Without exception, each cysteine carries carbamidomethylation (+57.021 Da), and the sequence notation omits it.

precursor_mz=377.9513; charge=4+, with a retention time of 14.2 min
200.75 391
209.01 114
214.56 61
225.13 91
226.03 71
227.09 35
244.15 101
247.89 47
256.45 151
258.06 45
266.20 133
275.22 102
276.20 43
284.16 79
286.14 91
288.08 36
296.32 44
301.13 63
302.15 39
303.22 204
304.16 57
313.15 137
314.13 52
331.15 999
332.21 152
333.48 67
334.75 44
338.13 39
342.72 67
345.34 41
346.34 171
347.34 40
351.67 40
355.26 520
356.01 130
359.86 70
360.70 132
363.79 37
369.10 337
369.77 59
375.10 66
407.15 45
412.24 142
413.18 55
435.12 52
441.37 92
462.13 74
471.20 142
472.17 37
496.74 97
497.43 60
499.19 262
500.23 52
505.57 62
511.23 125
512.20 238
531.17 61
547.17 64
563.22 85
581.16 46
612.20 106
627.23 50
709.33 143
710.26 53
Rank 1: RSSPAEGDPTVHKK
Conf.: 0.99
Competing matches: none close
Chemical formula: C63H105N21O22 | Monoisotopic mass: 1507.7743 Da | Precursor error: +1.2 ppm | Matched intensity: 44% | Backbone bonds with an ion: 9 of 13 | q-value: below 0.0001 | Organism: Bacillus subtilis | Order taken from the database: R1-S2, P4-A5, G7-D8
Annotated peaks:
* 275.22 = y2
* 412.24 = y3
* 511.23 = y4
* 612.20 = y5
* 709.33 = y6
* 441.37 = y8^2
* 244.15 = b2
* 331.15 = b3
* 499.19 = b5
* 313.15 = b3-18
* 303.22 = a3
* 471.20 = a5
* 355.26 = y6^2 or y10-18^3
* 413.18 = y3 M+1
* 500.23 = b5 M+1
* 710.26 = y6 M+1

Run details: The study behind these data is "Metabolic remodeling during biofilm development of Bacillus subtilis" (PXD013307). Source species: Bacillus subtilis subsp. subtilis NCIB 3610 = ATCC 6051 = DSM 10. Sample conditions: strain: NCIB 3610; material: pellicle biofilm cells; time: 32 h. Protease used: trypsin. Precursor fragmentation: HCD. Fragment masses are of low resolution, good to about 0.5 m/z.